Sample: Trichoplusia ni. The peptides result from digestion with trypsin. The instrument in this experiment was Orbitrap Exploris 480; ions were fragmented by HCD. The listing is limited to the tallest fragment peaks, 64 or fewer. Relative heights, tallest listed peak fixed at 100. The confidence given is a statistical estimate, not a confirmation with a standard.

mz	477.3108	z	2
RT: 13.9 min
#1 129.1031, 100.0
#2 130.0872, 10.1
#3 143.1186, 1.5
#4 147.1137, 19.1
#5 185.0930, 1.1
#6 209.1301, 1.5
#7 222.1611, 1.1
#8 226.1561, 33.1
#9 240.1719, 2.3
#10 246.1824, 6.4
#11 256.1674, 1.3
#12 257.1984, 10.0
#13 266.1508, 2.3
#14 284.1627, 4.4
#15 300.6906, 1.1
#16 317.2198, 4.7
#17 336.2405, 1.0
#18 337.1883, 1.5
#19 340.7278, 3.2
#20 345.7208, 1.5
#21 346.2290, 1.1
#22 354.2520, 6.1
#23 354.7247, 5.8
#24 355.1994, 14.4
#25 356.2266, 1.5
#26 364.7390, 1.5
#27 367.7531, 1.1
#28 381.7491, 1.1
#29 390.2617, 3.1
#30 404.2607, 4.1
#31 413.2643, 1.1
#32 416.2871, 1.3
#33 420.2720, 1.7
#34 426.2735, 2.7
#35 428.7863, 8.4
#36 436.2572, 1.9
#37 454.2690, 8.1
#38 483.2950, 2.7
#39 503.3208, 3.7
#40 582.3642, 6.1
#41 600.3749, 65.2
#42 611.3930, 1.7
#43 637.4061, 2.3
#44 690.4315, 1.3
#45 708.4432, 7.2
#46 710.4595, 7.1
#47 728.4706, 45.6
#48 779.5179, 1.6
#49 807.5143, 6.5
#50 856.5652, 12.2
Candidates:
- PKKPSVAVK - 99%
PTMs: none | Monoisotopic mass: 952.6070 Da | Precursor mass error: +0.1 ppm | Source protein: Large ribosomal subunit protein eL6 (LOC113503104, A0A7E5WJ27) | Position in protein: 65-73
Fragment ions:
129.1031,y1-H2O+
130.0872,y1-NH3+
147.1137,y1+
185.0930,PS internal
209.1301,b2-NH3+
226.1561,b2+
246.1824,y2+
257.1984,KK internal
266.1508,PSV-H2O internal
284.1627,PSV internal
300.6906,y6++
317.2198,y3+
336.2405,b3-H2O+
345.7208,b7-H2O++
354.2520,b3+
354.7247,b7++
355.1994,PSVA internal
356.2266,y7-NH3++
364.7390,y7++
404.2607,b8++
416.2871,y4+
420.2720,y8-NH3++
428.7863,y8++
454.2690,PSVAV internal
503.3208,y5+
582.3642,y6-H2O+
600.3749,y6+
637.4061,b6+
690.4315,b7-H2O+
708.4432,b7+
710.4595,y7-H2O+
728.4706,y7+
779.5179,a8+
807.5143,b8+
856.5652,y8+